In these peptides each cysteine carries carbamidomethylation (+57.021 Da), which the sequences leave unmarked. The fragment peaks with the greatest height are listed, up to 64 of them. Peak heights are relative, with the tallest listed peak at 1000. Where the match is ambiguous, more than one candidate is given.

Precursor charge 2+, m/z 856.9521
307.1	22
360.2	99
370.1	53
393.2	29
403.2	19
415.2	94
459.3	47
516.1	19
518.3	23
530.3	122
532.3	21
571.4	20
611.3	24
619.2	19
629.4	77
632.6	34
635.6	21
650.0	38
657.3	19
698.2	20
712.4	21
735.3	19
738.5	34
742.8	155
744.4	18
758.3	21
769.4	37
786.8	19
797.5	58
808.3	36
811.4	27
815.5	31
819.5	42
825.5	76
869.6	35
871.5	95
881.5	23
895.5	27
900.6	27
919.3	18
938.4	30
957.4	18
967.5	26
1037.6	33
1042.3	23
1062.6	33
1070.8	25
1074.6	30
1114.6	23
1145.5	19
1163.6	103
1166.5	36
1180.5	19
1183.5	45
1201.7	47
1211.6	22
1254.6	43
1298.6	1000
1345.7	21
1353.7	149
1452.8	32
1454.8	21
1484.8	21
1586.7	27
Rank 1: DIWPSNEEIVAVVNK
Conf.: 99%
Calculated monoisotopic mass: 1711.8781 Da | Precursor mass error: +6.7 ppm | Bond coverage: 10 of 14 | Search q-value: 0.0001 | Precursor neutral mass: 1711.890 Da | Order not fixed by the main ion series: D1-I2, N6-E7, E8-I9, N14-K15
Annotated peaks: y3 = 360.2 | b3 = 415.2 | y4 = 459.3 | y5 = 530.3 | a5 = 571.4 | y6 = 629.4 | y12²⁺ = 650.0 | y13²⁺ = 742.8 | y8 = 871.5 | y10 = 1114.6 | b10-NH3 = 1166.5 | b10 = 1183.5 | y11 = 1201.7 | b11 = 1254.6 | y12 = 1298.6 | b12 = 1353.7 | b13 = 1452.8 | y13 = 1484.8

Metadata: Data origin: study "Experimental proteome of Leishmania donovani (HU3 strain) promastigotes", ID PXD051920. Source organism: Leishmania donovani. The sample: strain: HU3; material: promastigote cells; time: mid-logarithmic growth phase; medium: RPMI with 10% fetal bovine serum and hemin. Proteins were proteolysed with trypsin. Acquisition was done on LTQ Orbitrap Velos. Fragments were measured at unit resolution, so match them within 0.5 m/z.